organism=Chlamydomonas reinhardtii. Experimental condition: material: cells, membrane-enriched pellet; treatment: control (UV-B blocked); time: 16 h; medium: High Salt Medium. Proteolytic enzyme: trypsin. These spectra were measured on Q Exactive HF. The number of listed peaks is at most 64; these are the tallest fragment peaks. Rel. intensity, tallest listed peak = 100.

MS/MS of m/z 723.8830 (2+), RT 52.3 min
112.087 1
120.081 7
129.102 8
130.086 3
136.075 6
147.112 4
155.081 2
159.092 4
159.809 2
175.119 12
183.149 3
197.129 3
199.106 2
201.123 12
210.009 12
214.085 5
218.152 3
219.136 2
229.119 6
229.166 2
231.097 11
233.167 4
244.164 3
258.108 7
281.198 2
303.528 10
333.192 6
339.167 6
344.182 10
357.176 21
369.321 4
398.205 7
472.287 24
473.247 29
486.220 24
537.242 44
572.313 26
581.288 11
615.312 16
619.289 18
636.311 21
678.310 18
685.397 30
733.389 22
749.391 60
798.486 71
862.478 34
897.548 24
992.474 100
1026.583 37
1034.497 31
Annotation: 175.119 is y1 | 537.242 is y5 | 636.311 is y6 | 749.391 is y7 | 862.478 is y8 | 229.119 is b2 | 357.176 is b3 | 486.220 is b4 | 473.247 is y5-CH4SO | 572.313 is y6-CH4SO | 619.289 is y6-NH3 | 685.397 is y7-CH4SO | 798.486 is y8-CH4SO | 897.548 is y9-CH4SO | 339.167 is b3-H2O | 201.123 is a2 | 112.087 is Imm-R-NH3
Best candidate: DIQEVLLVGGM[Oxidation]TR
Assignment confidence: 99%
Modifications: oxidation on M11
Formula: C61H107N17O21S
Theoretical neutral mass: 1445.7548 Da
Explained intensity: 53%
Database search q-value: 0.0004
Measured neutral mass: 1445.751 Da
Order taken from the database: D1-I2, G9-T12